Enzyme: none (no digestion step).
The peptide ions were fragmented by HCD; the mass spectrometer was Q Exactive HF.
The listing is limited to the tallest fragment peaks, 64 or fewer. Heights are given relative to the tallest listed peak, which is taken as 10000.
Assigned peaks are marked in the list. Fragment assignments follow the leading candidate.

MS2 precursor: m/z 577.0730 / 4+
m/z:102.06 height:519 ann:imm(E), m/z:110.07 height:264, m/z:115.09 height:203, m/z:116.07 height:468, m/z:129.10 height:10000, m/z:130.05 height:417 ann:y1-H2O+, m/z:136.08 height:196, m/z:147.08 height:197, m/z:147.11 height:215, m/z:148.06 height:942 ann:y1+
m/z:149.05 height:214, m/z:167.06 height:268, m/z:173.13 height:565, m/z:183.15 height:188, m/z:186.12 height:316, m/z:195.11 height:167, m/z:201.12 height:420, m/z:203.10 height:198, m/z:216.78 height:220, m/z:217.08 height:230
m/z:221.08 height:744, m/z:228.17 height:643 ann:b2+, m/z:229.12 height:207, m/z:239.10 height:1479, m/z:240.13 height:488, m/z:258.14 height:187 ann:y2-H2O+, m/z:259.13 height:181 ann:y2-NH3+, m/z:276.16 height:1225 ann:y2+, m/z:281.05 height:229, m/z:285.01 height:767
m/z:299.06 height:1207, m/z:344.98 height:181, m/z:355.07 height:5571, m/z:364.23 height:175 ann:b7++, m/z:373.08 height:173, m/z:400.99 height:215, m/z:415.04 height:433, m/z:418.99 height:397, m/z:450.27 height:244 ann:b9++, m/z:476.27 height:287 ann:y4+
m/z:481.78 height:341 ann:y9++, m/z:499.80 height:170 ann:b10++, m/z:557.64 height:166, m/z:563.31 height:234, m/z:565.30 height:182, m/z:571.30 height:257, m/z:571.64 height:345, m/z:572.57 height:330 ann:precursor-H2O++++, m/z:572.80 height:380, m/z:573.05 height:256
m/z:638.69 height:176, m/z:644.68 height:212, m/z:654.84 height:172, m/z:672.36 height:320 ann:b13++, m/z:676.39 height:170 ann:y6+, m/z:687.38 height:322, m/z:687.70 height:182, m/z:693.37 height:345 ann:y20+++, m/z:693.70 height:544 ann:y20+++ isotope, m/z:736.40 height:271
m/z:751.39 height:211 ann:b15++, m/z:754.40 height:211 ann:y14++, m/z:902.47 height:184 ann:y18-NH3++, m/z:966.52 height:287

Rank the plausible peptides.
VKKEGGKATVETDTGKTVTVKE
Reliability: almost certain, 99%

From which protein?
Fast skeletal muscle myosin heavy chain isoform 2 (G0YU49), residues 53 to 74 (not unique: other genes encoding it, 3).

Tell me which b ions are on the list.
b2, b7, b9, b10, b13 and b15.

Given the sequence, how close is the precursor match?
The deviation from the calculated m/z of 577.0707 is +4.0 ppm.

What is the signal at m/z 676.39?
The annotation at m/z 676.39 is y6+, which stands for the last 6 residues (TVTVKE), charge 1+.